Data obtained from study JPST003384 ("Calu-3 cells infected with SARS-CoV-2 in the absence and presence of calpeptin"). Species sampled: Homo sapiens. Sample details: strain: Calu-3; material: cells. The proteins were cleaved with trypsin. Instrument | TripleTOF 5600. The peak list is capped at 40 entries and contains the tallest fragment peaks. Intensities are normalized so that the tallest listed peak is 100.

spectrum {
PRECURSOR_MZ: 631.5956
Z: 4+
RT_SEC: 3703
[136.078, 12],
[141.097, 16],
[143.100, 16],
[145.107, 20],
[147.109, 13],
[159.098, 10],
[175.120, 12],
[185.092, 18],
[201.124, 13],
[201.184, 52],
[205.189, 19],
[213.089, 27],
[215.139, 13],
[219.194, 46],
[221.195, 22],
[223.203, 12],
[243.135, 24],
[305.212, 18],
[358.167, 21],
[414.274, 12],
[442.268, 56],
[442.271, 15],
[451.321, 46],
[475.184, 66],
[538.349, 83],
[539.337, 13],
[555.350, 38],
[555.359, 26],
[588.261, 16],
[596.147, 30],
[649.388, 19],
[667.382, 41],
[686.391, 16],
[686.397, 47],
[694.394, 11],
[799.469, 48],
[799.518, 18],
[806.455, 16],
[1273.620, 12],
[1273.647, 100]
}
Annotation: 451.321 = y1, 538.349 = y2, 667.382 = y3, 442.271 = b1, 555.359 = b2, 686.397 = b3, 799.469 = b4, 1273.647 = b8, 649.388 = y3-H2O, 414.274 = a1, 475.184 = internal PDFD, 588.261 = internal PDFDL, 305.212 = whole tag
Peptide call: [+304.2054]-HLMLPDFDLLEDIESK[+304.2054], 99%
Modifications: an iTRAQ 8-plex tag on the N-terminus and an iTRAQ 8-plex tag on K16
Molecular formula: C100[13C]14H183N25[15N]2O34S
Calculated monoisotopic mass: 2522.3552 Da
Explained intensity: 48%
Cleavages seen: 8 of 15
Protein match: X-ray repair cross-complementing protein 5 (XRCC5, P13010)
Protein's organism: Homo sapiens